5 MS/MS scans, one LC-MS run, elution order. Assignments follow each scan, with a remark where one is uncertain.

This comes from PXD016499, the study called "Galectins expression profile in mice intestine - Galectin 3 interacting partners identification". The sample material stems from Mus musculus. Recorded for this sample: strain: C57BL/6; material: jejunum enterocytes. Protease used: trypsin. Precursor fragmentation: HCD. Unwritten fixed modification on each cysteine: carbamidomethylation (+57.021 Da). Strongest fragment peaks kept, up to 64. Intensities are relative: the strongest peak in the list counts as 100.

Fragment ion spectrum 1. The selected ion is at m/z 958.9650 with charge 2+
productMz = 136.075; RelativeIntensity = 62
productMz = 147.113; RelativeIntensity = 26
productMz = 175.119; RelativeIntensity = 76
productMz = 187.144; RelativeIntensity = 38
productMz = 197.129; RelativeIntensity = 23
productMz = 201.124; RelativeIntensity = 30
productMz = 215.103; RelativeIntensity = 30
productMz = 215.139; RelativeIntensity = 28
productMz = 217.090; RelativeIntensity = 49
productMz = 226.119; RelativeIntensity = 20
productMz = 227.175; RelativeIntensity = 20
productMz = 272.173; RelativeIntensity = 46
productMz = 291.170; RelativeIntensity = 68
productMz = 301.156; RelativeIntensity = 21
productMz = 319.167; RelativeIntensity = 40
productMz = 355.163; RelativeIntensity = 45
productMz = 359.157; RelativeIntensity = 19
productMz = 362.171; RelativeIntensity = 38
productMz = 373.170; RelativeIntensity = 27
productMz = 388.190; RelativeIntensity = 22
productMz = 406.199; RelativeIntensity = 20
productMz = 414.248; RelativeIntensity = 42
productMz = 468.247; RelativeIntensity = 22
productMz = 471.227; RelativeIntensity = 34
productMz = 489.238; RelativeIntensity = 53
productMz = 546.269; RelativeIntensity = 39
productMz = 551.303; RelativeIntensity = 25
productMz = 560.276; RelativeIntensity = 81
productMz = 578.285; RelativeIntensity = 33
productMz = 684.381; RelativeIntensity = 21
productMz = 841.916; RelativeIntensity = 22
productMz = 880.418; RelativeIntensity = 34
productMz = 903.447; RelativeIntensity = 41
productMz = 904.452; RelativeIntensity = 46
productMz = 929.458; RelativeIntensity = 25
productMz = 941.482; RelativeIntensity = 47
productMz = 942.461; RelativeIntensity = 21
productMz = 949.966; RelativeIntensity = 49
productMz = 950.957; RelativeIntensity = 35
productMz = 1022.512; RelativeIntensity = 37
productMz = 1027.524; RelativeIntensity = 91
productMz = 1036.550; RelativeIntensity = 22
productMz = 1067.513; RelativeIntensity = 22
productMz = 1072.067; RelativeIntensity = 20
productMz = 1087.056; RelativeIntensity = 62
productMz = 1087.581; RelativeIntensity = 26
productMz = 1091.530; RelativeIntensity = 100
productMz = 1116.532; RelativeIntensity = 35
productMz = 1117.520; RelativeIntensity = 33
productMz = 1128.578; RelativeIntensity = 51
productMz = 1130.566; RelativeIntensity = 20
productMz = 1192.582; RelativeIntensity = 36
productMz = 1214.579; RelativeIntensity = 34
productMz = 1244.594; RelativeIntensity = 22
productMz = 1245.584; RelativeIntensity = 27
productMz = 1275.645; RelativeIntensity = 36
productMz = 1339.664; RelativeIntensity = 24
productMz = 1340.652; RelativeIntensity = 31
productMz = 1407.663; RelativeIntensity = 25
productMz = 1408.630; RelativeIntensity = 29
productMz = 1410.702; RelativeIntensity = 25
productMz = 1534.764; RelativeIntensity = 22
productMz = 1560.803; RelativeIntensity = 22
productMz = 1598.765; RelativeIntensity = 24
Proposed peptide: [+42.0106]-IYSTAFTPM[+15.9949]YHAVTTR
Probability: 85%
Next best: none
Mass error: +0.8 ppm; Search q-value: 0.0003; Species: Mus musculus; Order not fixed by the main ion series: I1-Y2, P8-Y10, H11-T15
Matched peaks: immonium Y at 136.075; y1 at 175.119; a2 at 291.170; b2-H2O at 301.156; b2 at 319.167; b3-H2O at 388.190; b3 at 406.199; b4-H2O at 489.238; y9++ at 546.269; b5-H2O at 560.276; b5 at 578.285; y6 at 684.381; precursor-H2O++ at 949.966; y9 at 1091.530; y10-CH4SO at 1128.578; y10 at 1192.582; y11-CH4SO at 1275.645; y11 at 1339.664; y12 at 1410.702; y14-CH4SO at 1534.764; y14 at 1598.765

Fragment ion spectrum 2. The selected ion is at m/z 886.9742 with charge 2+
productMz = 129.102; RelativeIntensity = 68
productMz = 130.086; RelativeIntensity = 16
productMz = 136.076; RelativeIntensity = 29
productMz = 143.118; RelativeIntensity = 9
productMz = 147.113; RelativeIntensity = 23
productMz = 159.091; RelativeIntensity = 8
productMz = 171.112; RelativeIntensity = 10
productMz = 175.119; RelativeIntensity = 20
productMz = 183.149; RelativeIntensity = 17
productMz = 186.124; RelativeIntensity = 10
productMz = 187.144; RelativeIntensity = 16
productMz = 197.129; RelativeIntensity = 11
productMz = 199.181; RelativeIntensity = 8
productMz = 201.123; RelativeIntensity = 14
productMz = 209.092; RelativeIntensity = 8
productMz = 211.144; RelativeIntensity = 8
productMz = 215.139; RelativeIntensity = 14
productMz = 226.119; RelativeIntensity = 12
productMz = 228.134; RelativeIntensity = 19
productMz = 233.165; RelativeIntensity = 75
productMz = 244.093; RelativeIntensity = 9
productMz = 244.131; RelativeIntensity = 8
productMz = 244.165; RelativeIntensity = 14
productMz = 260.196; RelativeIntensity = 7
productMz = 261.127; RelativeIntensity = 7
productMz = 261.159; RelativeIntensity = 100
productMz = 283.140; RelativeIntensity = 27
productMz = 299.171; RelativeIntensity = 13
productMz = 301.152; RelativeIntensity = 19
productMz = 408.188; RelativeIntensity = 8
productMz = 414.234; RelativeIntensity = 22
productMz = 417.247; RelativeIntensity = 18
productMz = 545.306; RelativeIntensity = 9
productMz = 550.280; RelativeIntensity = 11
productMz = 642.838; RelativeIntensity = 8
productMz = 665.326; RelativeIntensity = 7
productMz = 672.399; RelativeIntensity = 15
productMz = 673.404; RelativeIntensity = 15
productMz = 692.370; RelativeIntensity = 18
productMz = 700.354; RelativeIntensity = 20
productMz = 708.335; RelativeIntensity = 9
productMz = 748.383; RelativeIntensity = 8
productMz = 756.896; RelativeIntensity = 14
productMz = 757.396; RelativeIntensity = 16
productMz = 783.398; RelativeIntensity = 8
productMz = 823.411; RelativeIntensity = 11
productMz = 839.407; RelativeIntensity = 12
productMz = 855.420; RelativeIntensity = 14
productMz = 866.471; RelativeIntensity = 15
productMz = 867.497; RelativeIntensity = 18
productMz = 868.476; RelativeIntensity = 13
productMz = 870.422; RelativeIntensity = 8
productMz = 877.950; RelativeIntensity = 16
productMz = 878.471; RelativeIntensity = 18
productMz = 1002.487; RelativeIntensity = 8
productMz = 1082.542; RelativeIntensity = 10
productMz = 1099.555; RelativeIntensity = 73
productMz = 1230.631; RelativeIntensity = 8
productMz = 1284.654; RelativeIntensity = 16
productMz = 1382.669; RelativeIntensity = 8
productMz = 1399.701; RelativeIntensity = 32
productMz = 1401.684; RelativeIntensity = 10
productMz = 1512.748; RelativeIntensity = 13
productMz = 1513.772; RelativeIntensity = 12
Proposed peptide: FLIN[+0.9840]GKPFYFQGVNK
Probability: 99%
Next best: none
Mass error: +2.3 ppm; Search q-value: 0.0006; Species: Mus musculus; Order not fixed by the main ion series: F1-L2, G5-K6, G12-V13
Matched peaks: y1-H2O at 129.102; y1-NH3 at 130.086; immonium Y at 136.076; y1 at 147.113; int(GK) at 186.124; a2 at 233.165; y2-NH3 at 244.131; b2 at 261.159; int(N[+0.9840]GK) at 301.152; int(PFY) at 408.188; int(IN[+0.9840]GK) at 414.234; y4 at 417.247; y5 at 545.306; y9++ at 550.280; y11++ at 642.838; y6 at 692.370; y12++ at 700.354; b13-NH3++ at 748.383; b13++ at 756.896; b13++ 13C at 757.396; y7 at 855.420; precursor-H2O++ at 877.950; precursor-NH3++ at 878.471; y8 at 1002.487; y9-NH3 at 1082.542; y9 at 1099.555; y11 at 1284.654; y12-NH3 at 1382.669; y12 at 1399.701

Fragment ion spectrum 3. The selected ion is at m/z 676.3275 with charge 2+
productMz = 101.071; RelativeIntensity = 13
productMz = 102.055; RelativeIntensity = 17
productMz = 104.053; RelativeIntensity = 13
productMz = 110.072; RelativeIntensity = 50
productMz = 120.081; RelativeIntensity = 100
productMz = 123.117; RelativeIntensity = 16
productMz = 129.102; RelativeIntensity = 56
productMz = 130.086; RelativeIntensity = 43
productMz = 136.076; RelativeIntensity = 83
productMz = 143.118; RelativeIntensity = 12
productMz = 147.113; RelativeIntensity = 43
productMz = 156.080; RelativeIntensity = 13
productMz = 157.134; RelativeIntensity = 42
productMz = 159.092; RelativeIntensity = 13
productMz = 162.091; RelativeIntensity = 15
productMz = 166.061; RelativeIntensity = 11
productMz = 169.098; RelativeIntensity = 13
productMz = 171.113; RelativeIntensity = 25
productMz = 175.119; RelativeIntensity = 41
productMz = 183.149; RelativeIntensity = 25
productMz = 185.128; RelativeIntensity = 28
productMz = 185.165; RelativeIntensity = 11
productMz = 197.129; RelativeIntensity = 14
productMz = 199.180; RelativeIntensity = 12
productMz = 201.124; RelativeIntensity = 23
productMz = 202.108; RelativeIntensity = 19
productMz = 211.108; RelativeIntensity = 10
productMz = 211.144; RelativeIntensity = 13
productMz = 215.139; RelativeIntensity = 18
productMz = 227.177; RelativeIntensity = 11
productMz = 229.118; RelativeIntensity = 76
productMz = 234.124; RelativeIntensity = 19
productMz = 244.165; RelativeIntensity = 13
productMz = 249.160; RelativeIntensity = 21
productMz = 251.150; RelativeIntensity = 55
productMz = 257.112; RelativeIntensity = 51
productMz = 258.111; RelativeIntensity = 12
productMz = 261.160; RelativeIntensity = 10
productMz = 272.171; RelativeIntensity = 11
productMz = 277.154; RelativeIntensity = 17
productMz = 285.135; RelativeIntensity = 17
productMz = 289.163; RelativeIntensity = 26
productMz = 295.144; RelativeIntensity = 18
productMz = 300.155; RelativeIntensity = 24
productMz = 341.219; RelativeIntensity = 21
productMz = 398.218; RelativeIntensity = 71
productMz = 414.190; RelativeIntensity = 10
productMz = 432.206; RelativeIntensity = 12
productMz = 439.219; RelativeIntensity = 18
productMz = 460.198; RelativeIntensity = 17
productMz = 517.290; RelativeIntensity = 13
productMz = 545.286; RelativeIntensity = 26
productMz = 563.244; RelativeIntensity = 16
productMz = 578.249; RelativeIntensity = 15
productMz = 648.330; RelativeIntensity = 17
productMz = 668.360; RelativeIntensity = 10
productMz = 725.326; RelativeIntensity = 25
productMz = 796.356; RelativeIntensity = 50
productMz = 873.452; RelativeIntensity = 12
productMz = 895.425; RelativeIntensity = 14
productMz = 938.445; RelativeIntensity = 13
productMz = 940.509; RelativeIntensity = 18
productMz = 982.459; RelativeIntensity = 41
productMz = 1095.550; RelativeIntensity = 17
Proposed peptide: [+42.0106]-DVLSVAFSSDNR
Probability: 75%
Next best: none
Matched peaks: immonium F at 120.081; y1 at 175.119; a2 at 229.118; b2 at 257.112; y2 at 289.163; b4-H2O at 439.219; y5 at 578.249; y6 at 725.326; y7 at 796.356; y8 at 895.425; y9 at 982.459; y10 at 1095.550

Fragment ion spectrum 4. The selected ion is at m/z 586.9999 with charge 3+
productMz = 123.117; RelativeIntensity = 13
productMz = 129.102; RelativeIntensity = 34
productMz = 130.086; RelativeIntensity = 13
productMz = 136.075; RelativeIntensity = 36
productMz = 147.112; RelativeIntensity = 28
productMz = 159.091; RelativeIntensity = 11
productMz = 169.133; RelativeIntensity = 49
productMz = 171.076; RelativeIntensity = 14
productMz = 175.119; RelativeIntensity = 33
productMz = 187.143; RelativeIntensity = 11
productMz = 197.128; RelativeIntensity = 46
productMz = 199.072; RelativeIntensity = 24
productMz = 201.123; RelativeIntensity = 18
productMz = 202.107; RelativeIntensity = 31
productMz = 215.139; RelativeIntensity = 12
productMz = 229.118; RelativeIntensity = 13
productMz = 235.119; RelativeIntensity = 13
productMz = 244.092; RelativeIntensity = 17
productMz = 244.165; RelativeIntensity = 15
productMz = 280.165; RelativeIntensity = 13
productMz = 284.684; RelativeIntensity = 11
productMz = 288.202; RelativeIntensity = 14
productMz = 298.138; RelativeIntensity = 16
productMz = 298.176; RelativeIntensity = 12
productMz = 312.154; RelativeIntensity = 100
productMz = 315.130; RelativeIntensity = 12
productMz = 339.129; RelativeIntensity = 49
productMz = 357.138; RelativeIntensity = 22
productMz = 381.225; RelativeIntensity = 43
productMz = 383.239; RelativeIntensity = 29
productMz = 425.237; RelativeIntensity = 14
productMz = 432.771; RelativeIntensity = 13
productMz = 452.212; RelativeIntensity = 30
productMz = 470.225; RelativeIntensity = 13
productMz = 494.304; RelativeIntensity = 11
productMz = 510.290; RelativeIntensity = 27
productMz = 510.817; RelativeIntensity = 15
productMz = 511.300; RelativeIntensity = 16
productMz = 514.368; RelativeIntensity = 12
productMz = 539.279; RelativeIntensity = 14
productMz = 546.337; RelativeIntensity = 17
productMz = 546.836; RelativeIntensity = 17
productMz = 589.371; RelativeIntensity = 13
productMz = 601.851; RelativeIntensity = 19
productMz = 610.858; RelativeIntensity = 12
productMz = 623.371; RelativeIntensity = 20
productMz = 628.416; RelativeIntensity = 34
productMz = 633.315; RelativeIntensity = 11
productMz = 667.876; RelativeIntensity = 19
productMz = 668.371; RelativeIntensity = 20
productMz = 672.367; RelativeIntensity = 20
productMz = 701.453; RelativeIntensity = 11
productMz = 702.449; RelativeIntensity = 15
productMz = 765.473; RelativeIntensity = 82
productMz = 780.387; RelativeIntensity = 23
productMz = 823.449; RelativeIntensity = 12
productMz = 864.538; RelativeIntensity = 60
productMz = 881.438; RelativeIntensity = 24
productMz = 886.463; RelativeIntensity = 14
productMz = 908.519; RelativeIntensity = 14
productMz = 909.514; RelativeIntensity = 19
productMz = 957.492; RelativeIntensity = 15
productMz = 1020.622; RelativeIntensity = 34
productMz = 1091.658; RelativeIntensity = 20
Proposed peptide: [+26.0157]-LGDLNEAGVVHNLLIR
Probability: 85%
Next best: none
Mass error: -0.5 ppm; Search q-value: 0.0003; Species: Mus musculus; Order not fixed by the main ion series: L1-G2, G8-V9
Matched peaks: a2 at 169.133; y1 at 175.119; b2 at 197.128; int(DL-CO) at 201.123; int(DL) at 229.118; int(NE) at 244.092; y2 at 288.202; b3 at 312.154; int(NEA) at 315.130; y6++ at 383.239; b4 at 425.237; y7++ at 432.771; y9++ at 510.817; y4 at 514.368; b5 at 539.279; y10++ at 546.337; y10++ 13C at 546.836; y11-H2O++ at 601.851; y11++ at 610.858; y5 at 628.416; y12++ at 667.876; y6 at 765.473; y7 at 864.538; y9 at 1020.622; y10 at 1091.658

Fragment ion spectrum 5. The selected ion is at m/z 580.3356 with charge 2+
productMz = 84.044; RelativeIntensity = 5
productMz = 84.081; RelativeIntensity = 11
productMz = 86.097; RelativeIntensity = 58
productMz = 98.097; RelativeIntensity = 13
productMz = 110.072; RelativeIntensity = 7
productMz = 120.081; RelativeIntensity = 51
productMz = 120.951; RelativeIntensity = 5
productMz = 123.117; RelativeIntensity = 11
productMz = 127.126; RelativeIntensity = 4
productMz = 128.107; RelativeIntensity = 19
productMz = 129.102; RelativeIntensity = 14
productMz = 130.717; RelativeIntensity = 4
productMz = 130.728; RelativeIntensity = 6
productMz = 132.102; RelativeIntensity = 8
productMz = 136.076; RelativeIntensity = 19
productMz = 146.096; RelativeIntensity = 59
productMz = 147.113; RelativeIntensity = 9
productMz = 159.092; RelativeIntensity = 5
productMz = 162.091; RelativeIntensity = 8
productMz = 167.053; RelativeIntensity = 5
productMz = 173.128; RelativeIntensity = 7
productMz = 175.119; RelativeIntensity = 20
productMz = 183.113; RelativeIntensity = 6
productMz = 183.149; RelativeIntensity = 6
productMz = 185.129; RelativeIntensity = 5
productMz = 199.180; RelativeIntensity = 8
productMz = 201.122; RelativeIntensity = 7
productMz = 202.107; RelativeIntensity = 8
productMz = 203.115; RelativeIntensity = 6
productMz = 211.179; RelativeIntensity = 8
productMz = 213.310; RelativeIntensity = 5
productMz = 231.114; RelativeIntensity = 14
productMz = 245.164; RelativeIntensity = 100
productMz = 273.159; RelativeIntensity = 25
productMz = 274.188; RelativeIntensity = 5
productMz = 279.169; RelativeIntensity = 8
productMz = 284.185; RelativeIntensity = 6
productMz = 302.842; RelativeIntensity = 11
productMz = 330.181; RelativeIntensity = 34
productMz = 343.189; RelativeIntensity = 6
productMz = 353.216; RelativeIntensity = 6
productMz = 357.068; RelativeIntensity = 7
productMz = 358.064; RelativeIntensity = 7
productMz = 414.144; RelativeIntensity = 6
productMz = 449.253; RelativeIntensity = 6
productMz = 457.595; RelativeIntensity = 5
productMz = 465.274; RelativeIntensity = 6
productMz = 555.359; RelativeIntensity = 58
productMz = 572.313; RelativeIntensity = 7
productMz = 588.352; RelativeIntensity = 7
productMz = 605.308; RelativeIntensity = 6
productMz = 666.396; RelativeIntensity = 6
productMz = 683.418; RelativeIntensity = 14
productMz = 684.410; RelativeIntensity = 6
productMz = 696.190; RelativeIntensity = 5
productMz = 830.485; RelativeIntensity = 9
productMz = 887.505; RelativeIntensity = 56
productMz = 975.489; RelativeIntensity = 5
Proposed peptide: [+26.0157]-VFGFQPLAVR
Probability: 80%
Next best: none
Matched peaks: immonium Q-NH3 at 84.044; immonium L/I at 86.097; a1 at 98.097; immonium F at 120.081; y1 at 175.119; int(LA) at 185.129; a2 at 245.164; b2 at 273.159; y2 at 274.188; b3 at 330.181; y5 at 555.359; b5 at 605.308; y6-NH3 at 666.396; y6 at 683.418; y7 at 830.485; y8 at 887.505